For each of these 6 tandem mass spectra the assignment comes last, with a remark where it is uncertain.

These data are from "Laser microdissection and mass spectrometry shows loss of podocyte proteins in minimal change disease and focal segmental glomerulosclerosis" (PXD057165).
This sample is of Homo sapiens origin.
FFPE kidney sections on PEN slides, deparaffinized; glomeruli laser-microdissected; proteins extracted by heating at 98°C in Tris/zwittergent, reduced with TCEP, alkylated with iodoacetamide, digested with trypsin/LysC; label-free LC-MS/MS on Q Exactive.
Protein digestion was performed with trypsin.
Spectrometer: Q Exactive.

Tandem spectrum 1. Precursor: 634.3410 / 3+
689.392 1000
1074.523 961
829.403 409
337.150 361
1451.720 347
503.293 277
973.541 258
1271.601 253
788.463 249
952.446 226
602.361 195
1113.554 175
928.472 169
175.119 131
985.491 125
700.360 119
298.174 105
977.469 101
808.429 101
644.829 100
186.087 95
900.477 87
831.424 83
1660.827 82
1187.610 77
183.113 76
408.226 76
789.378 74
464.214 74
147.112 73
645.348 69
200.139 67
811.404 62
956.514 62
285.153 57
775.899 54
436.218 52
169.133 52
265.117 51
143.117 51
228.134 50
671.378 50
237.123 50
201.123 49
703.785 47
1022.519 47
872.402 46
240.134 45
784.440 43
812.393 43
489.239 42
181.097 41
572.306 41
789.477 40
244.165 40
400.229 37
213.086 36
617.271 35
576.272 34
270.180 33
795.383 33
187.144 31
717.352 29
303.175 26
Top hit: not identified

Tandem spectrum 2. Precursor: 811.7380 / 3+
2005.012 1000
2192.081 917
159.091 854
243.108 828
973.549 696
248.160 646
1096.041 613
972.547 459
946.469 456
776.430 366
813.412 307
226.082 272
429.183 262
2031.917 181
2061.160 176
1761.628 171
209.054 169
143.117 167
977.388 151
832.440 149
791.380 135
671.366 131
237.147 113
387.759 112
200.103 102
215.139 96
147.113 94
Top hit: unknown

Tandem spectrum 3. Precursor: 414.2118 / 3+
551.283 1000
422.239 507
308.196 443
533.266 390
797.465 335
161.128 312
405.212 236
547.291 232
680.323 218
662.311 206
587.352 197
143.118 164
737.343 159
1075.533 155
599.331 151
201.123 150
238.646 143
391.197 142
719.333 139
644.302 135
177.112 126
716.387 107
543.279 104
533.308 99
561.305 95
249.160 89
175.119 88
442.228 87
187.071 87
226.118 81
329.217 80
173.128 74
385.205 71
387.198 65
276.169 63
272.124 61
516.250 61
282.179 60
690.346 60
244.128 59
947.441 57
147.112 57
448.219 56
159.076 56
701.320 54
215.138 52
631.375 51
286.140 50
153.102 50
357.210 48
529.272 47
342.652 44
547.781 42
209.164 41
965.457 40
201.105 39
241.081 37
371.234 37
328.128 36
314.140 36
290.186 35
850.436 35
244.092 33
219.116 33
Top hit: no confident match

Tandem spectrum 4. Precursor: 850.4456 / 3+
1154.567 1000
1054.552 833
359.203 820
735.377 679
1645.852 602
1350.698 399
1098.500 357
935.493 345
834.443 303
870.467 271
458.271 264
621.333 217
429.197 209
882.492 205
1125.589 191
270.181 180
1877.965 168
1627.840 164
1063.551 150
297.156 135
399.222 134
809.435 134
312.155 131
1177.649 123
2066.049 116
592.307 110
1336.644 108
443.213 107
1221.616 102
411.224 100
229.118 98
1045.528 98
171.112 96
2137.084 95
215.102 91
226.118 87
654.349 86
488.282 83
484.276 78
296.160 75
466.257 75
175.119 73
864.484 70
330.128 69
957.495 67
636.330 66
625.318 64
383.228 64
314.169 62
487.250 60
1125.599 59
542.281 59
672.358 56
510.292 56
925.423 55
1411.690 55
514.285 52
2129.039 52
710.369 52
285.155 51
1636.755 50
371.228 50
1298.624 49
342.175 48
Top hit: no reliable match

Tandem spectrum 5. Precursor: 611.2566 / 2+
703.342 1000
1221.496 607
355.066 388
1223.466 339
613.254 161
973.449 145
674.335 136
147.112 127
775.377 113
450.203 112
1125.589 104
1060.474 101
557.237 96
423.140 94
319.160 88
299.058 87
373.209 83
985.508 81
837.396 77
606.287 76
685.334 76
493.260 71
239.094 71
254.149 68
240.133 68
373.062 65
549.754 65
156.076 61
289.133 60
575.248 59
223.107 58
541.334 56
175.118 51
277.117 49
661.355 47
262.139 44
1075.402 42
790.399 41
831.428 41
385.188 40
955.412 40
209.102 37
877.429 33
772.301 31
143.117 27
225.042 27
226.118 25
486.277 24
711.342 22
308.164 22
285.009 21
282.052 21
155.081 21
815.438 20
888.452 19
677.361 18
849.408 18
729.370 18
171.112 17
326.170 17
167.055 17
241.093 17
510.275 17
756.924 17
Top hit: C(+39.99)SC(+57.02)KPGVMGDK [0.75]
Assigned peaks: 147.112 = y1 | 254.149 = int PGV | 262.139 = y2 | 319.160 = y3 | 373.062 = b3-H2O | 385.188 = int PGVM | 450.203 = y4 | 557.237 = int PGVMGD | 606.287 = y6 | 685.334 = y7-H2O | 703.342 = y7 | 772.301 = b7 | 831.428 = y8 | 973.449 = y9-H2O | 1060.474 = y10-H2O | 1075.402 = b10 | 1221.496 = precursor

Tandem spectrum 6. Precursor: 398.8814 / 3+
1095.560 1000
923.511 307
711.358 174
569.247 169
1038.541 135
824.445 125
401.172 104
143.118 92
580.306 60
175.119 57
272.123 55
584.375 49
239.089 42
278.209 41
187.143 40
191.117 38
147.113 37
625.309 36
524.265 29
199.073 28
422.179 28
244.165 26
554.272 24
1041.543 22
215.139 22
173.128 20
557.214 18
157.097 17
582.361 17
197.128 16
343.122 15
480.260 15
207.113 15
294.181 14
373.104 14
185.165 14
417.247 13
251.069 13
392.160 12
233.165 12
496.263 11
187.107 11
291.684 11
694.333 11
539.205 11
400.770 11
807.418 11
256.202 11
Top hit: VGDVLK(+14.02)FSC(+57.02)R [0.90]
Mods: methylation on K6 and carbamidomethylation on C9
Calculated mass: 1193.6227 Da
Backbone bonds with an ion: 8 of 9
Assigned peaks: 157.097 = b2 | 175.119 = y1 | 256.202 = int LK(+14.02) | 272.123 = b3 | 422.179 = y3 | 569.247 = y4 | 694.333 = y5-NH3 | 711.358 = y5 | 807.418 = y6-NH3 | 824.445 = y6 | 923.511 = y7 | 1038.541 = y8 | 1095.560 = y9